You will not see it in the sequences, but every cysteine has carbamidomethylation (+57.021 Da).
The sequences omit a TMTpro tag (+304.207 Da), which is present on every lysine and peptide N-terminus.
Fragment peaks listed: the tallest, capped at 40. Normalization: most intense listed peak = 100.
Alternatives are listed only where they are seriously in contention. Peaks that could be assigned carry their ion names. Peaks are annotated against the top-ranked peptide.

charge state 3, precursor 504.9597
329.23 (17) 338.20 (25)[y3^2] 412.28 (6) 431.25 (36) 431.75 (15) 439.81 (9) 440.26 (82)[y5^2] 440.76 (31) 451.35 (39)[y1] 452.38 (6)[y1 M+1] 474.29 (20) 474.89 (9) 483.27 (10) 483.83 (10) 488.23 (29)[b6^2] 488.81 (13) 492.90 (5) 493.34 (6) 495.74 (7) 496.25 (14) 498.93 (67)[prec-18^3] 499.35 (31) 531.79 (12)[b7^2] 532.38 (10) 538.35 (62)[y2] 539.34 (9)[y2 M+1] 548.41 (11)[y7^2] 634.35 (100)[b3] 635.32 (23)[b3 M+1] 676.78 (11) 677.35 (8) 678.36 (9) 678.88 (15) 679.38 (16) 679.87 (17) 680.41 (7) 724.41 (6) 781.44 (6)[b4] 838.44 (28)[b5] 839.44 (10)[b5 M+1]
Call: ITDFGHSK
How sure: confident, 99%
Mods: only the fixed ones | Precursor mass error: -1.4 ppm | Explained intensity: 60% | Bond coverage: 6 of 7 | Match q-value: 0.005 | From protein: Serine/threonine-protein kinase Chk2 (CHEK2, O96017) | Position in protein: 366-373

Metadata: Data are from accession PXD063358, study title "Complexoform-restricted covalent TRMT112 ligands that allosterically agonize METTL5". This sample is of Homo sapiens origin. Conditions of this sample: strain: Ramos; material: cells; extract: streptavidin enrichment of probe-labelled proteins (protein-directed ABPP); method: TMT multiplex, MS3, Orbitrap; multiplexed conditions: DMSO or competitors FWG-1A, FWG-1B, FWG-2A, FWG-2B (50 µM, 3 h) followed by alkyne probes FWG-3A, FWG-3B, FWG-4A, FWG-4B (10 µM, 1 h); fraction: 08. The digesting enzyme was trypsin. The technique used to fragment the peptides was CID. Fragments were measured at unit resolution, so match them within 0.5 m/z.